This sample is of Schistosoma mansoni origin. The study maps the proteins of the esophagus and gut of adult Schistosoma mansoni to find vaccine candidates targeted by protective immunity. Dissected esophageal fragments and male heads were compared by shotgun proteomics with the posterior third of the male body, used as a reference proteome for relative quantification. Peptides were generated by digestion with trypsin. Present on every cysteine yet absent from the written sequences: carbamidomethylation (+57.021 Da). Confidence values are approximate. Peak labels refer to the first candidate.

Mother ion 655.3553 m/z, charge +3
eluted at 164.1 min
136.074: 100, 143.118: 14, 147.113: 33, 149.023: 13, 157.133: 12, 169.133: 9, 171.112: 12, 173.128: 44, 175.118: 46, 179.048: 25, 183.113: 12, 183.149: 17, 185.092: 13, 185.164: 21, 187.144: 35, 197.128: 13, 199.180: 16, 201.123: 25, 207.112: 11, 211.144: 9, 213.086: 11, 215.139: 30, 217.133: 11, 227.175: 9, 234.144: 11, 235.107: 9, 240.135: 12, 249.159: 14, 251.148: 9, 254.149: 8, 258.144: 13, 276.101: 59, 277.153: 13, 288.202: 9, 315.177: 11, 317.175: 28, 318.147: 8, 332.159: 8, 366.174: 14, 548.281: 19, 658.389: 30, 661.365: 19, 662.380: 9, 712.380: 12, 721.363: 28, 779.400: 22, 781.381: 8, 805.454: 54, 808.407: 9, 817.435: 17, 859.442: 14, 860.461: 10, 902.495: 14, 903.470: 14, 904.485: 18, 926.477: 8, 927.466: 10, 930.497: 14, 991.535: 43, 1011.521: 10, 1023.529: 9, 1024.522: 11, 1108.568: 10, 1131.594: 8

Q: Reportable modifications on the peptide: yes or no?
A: None to report.

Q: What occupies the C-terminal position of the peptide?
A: Lysine, K.

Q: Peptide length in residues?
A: The peptide is 17 residues long.

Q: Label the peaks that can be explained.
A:
136.074 imm. Y
147.113 y1
201.123 a2
234.144 y2
240.135 b4++
366.174 b3
712.380 y6
721.363 b6
817.435 b7-NH3
859.442 y7
903.470 b8-H2O
930.497 y8

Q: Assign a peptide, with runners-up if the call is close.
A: LDHLNQISLAFTTYLSK (high, 99%)

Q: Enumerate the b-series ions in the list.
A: b3, b4 and b6.

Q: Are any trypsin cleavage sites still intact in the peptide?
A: Count: 0.

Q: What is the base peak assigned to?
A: The annotation at m/z 136.074 is imm. Y, which stands for the immonium ion of tyrosine.

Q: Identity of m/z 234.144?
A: The peak at m/z 234.144 is y2: the last 2 residues (SK), charge 1+.